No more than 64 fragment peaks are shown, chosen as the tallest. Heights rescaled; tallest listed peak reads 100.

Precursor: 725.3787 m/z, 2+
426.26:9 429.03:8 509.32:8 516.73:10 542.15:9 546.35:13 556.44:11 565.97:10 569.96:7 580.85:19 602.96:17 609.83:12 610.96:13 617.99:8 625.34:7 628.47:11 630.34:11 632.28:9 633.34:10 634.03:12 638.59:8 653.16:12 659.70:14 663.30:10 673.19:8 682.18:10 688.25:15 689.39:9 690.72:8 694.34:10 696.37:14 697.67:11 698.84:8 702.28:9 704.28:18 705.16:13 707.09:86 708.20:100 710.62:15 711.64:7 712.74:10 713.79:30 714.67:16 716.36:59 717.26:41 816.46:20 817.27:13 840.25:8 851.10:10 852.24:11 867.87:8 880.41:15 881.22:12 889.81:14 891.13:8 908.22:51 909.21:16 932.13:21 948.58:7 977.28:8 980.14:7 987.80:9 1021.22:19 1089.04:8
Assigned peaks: y8²⁺ = 426.26, b4 = 429.03, b5 = 542.15, y12²⁺ = 633.34, b7 = 696.37, p-H2O²⁺ = 716.36, y8 = 851.10, y9-NH3 = 891.13, y9 = 908.22, y9+i = 909.21, y10 = 1021.22
Rank 1: SPMLLGPHDAANVK, probability 98%
Formula: C63H104N18O19S; Theoretical neutral mass: 1448.7446 Da; Precursor error: -1.2 ppm; Intensity explained: 21%; Neutral mass: 1448.743 Da; Order taken from the database: S1-P2, M3-L4, H8-K14

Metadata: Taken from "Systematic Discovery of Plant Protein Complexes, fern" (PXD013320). Sample: Ceratopteris richardii. Protein digestion was performed with trypsin. Instrument = Orbitrap Fusion. Fragment masses are of low resolution, good to about 0.5 m/z.